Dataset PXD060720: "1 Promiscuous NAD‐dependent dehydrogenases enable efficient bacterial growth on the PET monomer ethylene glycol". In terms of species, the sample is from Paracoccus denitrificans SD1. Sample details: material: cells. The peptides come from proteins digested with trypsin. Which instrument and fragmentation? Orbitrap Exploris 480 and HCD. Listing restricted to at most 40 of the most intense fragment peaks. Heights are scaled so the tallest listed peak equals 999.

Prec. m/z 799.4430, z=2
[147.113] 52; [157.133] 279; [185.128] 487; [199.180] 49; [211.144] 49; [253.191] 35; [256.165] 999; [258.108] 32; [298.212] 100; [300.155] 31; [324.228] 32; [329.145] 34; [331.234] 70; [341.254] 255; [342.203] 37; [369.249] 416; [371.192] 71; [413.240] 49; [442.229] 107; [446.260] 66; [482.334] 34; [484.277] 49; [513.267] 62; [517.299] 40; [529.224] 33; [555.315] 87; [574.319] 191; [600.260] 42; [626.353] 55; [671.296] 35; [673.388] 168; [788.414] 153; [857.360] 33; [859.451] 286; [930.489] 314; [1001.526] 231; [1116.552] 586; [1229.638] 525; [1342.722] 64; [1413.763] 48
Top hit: ALAIIDAAADVGADAIK, 0.99
Mods: none; Molecular formula: C70H120N18O24; Precursor mass error: -0.5 ppm; Explained intensity: 89%; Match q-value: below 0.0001; From protein: N-acetylneuraminate synthase (Pden_3556, A1B7Y2); Position in protein: 34-50; Species: Paracoccus denitrificans; Observed mass: 1596.871 Da; Stretches of unproven order: A1-L2, A15-I16
Ions assigned: b3 = 256.17; y12 = 1116.55; y13 = 1229.64; b2 = 185.13; b4 = 369.25; y10 = 930.49; y9 = 859.45; a2 = 157.13; a4 = 341.25; y11 = 1001.53; y6 = 574.32; y7 = 673.39; y8 = 788.41; int LAI = 298.21; int IDAA = 371.19; y3 = 331.23; y4 = 446.26; y14 = 1342.72; y1 = 147.11; int AIID = 413.24; y15 = 1413.76; y5 = 517.30; int IID = 342.20; b5 = 482.33; int DAAA = 329.15; int DAA = 258.11; int IDA = 300.16